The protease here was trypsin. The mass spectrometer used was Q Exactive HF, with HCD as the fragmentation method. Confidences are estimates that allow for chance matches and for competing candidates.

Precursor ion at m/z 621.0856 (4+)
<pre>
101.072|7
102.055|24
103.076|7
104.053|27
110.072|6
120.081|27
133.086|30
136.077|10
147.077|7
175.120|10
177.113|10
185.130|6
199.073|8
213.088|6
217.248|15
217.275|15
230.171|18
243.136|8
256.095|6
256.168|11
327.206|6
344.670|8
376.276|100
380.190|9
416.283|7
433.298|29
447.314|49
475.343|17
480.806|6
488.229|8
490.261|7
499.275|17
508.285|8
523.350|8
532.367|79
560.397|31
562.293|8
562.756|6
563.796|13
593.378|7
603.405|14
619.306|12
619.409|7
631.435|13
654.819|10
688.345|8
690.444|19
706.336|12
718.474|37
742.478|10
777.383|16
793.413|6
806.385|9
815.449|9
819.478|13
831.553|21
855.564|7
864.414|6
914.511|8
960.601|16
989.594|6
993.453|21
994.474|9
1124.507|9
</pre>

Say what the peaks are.
y_1	376.276
y_2	475.343
y_3	532.367
y_4	603.405
y_5	690.444
y_6	819.478
y_8	989.594
b_4	562.293
b_5	619.306
b_6	706.336
b_7	777.383
b_8	864.414
b_9	993.453
b_10	1124.507
int. LAA	256.168
int. AALA	327.206
immonium E	102.055
immonium M	104.053
whole tag	230.171

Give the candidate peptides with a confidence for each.
[+229.1629]-SGGMGSASEMLAALAVESAGVK[+229.1629]
Posterior probability: 99%
Probable second peptide in the scan: [+229.1629]-LLYVLEADSAIAK[+229.1629], charge 3, m/z 622.05; its peaks: y_2 447.314, y_3 560.397, y_4 631.435, b_4 718.474, b_5 831.553, b_6 960.601